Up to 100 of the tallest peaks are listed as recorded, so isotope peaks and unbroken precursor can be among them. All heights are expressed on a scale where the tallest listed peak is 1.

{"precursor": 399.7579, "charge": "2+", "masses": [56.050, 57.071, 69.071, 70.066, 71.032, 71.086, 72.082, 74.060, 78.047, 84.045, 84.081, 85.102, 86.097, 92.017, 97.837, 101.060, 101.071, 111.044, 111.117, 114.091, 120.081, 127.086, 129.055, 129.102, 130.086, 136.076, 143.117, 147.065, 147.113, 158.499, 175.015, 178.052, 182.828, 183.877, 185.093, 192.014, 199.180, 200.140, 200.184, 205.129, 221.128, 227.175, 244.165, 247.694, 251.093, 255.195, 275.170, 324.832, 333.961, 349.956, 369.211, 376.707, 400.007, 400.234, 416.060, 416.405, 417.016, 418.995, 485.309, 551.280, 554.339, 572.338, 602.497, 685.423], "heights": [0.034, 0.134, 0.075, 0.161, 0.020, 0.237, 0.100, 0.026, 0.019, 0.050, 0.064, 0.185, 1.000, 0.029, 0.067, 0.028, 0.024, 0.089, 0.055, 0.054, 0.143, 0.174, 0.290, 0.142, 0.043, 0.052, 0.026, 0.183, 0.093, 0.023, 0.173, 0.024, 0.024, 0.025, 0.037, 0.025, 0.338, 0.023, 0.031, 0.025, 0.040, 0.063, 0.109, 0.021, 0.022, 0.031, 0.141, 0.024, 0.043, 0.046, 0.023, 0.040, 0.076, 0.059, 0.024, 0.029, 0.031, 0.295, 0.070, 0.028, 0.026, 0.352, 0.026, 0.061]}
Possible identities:
#1 ILSPLQK (confidence 35%)
#2 IISPLQK (confidence 35%)
#3 something else (confidence 30%)
Precursor neutral mass: 797.501 Da
Ion assignments under the best match: y1+ (147.113), y2+ (275.170), y4+ (485.309), y5+ (572.338), y6+ (685.423), b2+ (227.175), y1-H2O+ (129.102), y1-NH3+ (130.086), a2+ (199.180), int. SP (185.093), imm P (70.066), imm Q-NH3 (84.045), imm K-NH3 (84.081), imm L/I (86.097), imm Q (101.071), a2+ 13C (200.184)

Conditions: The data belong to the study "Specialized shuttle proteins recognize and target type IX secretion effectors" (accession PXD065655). This one is from Flavobacterium johnsoniae. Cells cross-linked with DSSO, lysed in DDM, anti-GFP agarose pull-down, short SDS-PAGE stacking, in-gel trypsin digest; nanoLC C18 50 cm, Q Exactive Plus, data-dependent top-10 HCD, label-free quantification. The sample: strain: CJ1827 (streptomycin-resistant derivative of ATCC 17061); material: cell lysate; medium: Casitone Yeast Extract (CYE); extract: anti-GFP co-immunoprecipitation after DSSO cross-linking. Digestion protease: trypsin. The measurements were made on Q Exactive Plus. Note that fragments of known charge are reported as if singly charged.